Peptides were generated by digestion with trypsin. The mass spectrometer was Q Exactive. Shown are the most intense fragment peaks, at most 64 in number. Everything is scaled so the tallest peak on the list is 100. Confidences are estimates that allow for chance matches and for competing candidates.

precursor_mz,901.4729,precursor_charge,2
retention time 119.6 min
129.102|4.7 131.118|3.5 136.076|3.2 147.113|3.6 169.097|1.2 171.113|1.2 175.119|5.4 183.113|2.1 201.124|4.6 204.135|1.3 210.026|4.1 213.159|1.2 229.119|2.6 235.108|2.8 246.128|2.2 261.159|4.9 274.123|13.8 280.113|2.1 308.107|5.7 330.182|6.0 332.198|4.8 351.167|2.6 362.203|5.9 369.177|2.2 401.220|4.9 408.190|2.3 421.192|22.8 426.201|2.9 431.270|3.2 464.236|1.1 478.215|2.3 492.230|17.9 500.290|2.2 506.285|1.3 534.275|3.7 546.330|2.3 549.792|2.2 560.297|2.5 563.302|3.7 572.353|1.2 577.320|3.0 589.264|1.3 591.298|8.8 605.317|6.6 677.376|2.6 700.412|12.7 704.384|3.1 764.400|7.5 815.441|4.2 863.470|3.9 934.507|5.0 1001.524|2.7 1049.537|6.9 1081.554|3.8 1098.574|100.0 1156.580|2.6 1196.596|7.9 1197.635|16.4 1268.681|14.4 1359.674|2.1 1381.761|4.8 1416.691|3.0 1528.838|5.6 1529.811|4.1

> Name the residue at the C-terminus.
It is arginine (R).

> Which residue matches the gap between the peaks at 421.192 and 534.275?
The interval measures 113.083 and matches leucine or isoleucine (L/I), residue mass 113.084.

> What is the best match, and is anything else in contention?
{"IC[+57.0215]FLAVPWDQGQIVR": "99%"}

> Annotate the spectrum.
171.11 (internal-AV), 175.12 (y1), 213.16 (internal-IV), 246.13 (a2), 261.16 (internal-FL), 274.12 (b2), 280.11 (internal-C[+57.0215]F-CO), 308.11 (internal-C[+57.0215]F), 332.20 (internal-FLA), 421.19 (b3), 431.27 (internal-FLAV), 492.23 (internal-C[+57.0215]FLA), 506.29 (a4), 534.28 (b4), 549.79 (y9++), 572.35 (y5), 577.32 (a5), 605.32 (b5), 700.41 (y6), 704.38 (b6), 815.44 (y7), 1001.52 (y8), 1081.55 (y9-NH3), 1098.57 (y9), 1197.64 (y10), 1268.68 (y11), 1381.76 (y12), 1528.84 (y13)